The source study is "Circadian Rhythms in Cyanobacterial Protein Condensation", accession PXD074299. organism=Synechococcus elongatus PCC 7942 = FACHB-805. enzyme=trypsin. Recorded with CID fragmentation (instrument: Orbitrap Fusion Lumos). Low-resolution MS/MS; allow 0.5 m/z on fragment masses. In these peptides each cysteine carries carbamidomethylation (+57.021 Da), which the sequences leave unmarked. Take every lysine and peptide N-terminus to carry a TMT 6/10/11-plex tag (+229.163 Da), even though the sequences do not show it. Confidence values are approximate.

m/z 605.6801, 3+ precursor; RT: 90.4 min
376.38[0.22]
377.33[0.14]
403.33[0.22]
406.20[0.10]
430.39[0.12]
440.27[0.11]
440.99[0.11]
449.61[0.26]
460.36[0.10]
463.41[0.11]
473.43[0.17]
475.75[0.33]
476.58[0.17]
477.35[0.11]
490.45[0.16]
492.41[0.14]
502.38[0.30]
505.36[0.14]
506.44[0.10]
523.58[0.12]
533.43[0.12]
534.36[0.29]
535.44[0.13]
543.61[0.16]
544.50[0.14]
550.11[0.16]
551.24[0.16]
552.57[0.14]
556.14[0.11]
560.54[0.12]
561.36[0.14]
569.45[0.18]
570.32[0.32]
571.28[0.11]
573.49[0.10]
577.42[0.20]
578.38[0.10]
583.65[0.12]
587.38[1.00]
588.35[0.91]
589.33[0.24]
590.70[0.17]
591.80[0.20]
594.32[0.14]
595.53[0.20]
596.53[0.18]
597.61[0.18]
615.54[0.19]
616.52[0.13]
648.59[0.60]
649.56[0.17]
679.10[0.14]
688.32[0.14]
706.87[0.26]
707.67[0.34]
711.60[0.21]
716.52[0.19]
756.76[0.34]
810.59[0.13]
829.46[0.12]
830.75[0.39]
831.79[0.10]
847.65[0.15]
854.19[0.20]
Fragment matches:
ion	m/z
y3	403.33
y4	502.38
y5	615.54
y6	716.52
y7	847.65
b5	711.60
b6	810.59
b13^2	756.76
b11-H2O^2	648.59
Interpretation: VDPAVVSAMTLVVER
ID confidence: very strong, 99%
Alternatives: none
Formula: C77[13C]4H140N19[15N]O24S | Calculated mass: 1814.0175 Da | Precursor mass error: +0.6 ppm | Bonds covered: 8 of 14 | Order not shown by the fragments: V1-V5, S7-A8, E14-R15